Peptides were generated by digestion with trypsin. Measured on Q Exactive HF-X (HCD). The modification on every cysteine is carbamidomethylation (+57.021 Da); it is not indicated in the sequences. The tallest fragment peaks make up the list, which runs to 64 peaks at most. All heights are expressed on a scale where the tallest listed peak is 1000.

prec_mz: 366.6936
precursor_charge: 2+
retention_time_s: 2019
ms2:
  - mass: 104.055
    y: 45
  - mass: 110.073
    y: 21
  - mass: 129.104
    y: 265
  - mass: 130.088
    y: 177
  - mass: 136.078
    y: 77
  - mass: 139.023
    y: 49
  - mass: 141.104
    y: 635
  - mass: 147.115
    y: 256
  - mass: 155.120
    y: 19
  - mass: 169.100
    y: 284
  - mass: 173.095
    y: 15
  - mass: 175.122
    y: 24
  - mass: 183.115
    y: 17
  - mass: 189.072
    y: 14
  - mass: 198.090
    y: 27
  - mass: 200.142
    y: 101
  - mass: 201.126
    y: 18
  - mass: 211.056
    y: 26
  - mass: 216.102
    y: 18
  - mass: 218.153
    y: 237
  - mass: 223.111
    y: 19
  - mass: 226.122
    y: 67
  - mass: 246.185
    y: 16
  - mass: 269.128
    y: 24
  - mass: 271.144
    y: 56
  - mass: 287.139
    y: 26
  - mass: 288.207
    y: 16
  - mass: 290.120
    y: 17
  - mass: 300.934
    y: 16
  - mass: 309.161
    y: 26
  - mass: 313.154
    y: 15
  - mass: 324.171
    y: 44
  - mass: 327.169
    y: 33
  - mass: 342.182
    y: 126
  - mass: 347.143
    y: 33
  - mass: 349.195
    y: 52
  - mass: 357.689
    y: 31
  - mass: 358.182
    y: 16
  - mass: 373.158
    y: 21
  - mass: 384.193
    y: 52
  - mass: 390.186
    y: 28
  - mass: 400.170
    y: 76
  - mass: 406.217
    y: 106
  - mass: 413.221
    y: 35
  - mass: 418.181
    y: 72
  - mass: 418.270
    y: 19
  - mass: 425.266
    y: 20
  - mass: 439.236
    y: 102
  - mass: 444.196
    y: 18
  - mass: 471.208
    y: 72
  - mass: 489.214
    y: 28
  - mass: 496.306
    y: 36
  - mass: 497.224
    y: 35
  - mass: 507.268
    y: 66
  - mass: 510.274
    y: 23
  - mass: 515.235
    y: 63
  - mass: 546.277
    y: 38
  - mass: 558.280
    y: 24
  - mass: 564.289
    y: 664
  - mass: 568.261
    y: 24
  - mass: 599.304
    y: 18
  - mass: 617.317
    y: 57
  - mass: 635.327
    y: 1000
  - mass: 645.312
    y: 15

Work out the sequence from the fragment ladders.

Precursor m/z 366.6936, charge 2+, neutral mass 731.373 Da.

y ladder as read from the C-terminus, with water plus a proton (19.018) as the base:
y1 147.115: +128.097 = K
y2 218.153: +71.038 = A
y3 349.195: +131.042 = M
y4 406.217: +57.022 = G
y5 507.268: +101.051 = T
y6 564.289: +57.021 = G
y7 635.327: +71.038 = A
Beyond the last y ion, up to the whole peptide (MH+): 97.05 = P

b series, N-terminal end first, starting from the mass of a proton (1.007):
b2 169.100: +168.093 = a gap, perhaps A + P
b3 226.122: +57.022 = G
b4 327.169: +101.047 = T
b5 384.193: +57.024 = G
b6 515.235: +131.042 = M
MH+ less water exceeds the last b ion by 199.13, corresponding to a gap, perhaps A + K

The matching sequence is PAGTGMAK, which has a calculated mass of 731.364 Da.

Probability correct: 99%
Ion assignments: 147.115 -> y1, 218.153 -> y2, 349.195 -> y3, 406.217 -> y4, 507.268 -> y5, 564.289 -> y6, 635.327 -> y7, 169.100 -> b2, 226.122 -> b3, 327.169 -> b4, 384.193 -> b5, 515.235 -> b6, 129.104 -> y1-H2O, 130.088 -> y1-NH3, 200.142 -> y2-H2O, 201.126 -> y2-NH3, 546.277 -> y6-H2O, 617.317 -> y7-H2O, 309.161 -> b4-H2O, 497.224 -> b6-H2O, 568.261 -> b7-H2O, 141.104 -> a2, 357.689 -> prec-H2O++, 358.182 -> prec-NH3++, 189.072 -> internal GM, 198.090 -> internal GTG-H2O, 216.102 -> internal GTG, 287.139 -> internal AGTG, 290.120 -> internal TGM, 347.143 -> internal GTGM, 104.055 -> imm. M